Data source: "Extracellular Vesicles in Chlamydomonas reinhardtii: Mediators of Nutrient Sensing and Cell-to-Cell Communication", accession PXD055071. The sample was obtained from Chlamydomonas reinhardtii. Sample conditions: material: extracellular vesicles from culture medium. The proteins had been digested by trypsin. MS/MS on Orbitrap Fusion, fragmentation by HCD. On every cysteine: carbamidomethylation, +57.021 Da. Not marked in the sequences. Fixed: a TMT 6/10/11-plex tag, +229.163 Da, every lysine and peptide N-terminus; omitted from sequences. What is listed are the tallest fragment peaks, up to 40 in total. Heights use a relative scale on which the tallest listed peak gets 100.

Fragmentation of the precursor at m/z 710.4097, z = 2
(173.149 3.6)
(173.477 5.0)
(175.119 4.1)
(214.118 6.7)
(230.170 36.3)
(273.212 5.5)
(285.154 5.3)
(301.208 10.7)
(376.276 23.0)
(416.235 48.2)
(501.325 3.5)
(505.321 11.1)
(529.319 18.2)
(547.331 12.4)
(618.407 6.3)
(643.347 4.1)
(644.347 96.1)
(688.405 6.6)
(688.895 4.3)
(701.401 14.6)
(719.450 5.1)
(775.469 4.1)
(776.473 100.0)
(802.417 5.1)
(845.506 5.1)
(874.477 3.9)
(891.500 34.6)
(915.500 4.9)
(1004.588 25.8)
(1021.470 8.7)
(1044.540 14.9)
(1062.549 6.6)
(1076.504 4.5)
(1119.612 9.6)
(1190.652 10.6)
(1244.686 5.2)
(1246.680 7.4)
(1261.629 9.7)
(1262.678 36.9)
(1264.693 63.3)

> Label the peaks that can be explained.
376.276 is y1 +K; 505.321 is y2 +E; 618.407 is y3 +L; 719.450 is y4 +T; 776.473 is y5 +G; 891.500 is y6 +N[Deamidated]; 1004.588 is y7 +L; 1119.612 is y8 +D; 301.208 is b1 +A; 416.235 is b2 +D; 529.319 is b3 +L; 644.347 is b4 +N[Deamidated]; 802.417 is b6 +GT; 915.500 is b7 +L; 1044.540 is b8 +E; 874.477 is y6-NH3; 273.212 is a1; 501.325 is a3; 701.401 is precursor-H2O++; 230.170 is whole tag

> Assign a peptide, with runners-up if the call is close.
ADLN[Deamidated]GTLEK (prob. 99%)